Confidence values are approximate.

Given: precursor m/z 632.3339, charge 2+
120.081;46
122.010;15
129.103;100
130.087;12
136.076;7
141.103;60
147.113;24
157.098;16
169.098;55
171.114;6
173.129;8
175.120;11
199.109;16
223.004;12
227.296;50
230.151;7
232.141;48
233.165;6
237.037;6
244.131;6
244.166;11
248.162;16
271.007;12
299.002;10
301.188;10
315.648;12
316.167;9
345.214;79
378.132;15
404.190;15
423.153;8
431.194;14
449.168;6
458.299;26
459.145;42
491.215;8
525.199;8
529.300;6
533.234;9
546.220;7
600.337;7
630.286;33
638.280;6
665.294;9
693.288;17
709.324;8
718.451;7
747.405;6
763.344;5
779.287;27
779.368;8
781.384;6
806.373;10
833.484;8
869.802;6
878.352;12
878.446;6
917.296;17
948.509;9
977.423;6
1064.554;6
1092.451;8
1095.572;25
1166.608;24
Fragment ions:
imm(F): 120.081
y1-H2O+: 129.103
y1-NH3+: 130.087
a2+: 141.103
y1+: 147.113
b2+: 169.098
internal-PT-CO: 171.114
internal-PT: 199.109
y2-H2O+: 230.151
y2+: 248.162
b3+: 316.167
y3+: 345.214
internal-FDD: 378.132
b4+: 431.194
internal-AFDD: 449.168
y4+: 458.299
internal-DDFI: 491.215
internal-FDDF: 525.199
b5+: 546.220
a6+: 665.294
b6+: 693.288
y6+: 718.451
b7+: 806.373
y7+: 833.484
y8+: 948.509
y9+: 1095.572
y10+: 1166.608
Putative peptide: PAFDDFILPTK
ID confidence: very high, 99%
Modifications: none; Chemical formula: C61H90N12O17; Intensity explained: 56%; Bonds covered: 10 of 10; Protein match: Uridine kinase-like protein 4 (UKL4, O65583); Position in protein: 210-220; Species: Arabidopsis thaliana; Precursor neutral mass: 1262.653 Da; Residues the ladder does not order: none

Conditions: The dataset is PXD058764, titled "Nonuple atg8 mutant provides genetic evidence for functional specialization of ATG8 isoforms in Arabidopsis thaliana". The material is from Arabidopsis thaliana. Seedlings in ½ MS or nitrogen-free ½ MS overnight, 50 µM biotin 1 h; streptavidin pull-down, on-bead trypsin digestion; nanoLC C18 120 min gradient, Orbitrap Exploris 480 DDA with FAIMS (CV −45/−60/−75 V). The sample: strain: Col-0; material: seedlings, 7-day-old; extract: streptavidin pull-down of biotinylated proteins, on-bead trypsin digest. Digestion of the proteins employed trypsin. Spectra were acquired by HCD fragmentation; the instrument was Orbitrap Exploris 480.